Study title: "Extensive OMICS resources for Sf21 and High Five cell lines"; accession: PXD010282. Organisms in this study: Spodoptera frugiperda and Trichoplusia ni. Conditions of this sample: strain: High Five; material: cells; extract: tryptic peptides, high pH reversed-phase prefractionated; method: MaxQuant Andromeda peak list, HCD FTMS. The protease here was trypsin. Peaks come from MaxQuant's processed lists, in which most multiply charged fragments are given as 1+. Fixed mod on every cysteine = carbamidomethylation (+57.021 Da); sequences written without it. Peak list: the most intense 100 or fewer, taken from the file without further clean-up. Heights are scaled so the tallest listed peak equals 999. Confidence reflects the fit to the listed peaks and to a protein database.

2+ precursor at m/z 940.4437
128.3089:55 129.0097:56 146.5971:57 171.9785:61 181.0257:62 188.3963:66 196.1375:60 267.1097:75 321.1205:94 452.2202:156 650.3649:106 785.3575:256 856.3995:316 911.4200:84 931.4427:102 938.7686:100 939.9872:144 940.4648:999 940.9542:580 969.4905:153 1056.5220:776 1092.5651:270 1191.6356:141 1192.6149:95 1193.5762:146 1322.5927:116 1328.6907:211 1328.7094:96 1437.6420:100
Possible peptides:
1. LSIEDEHSIASYCSIR (prob. 90%)
Modified residues: only the fixed ones | Explained intensity: 38% | Bonds covered: 7 of 15 | Protein match: RNA helicase (LOC113502214, A0A7E5WGD4) | Protein positions: 601-616 | Protein's organism: Trichoplusia ni | Precursor neutral mass: 1878.873 Da
Fragment assignments: 267.1097 [EH internal]; 785.3575 [y6]; 856.3995 [y7]; 911.4200 [b8]; 931.4427 [precursor-H2O²⁺]; 969.4905 [y8]; 1056.5220 [y9]; 1193.5762 [y10]; 1322.5927 [y11]; 1437.6420 [y12]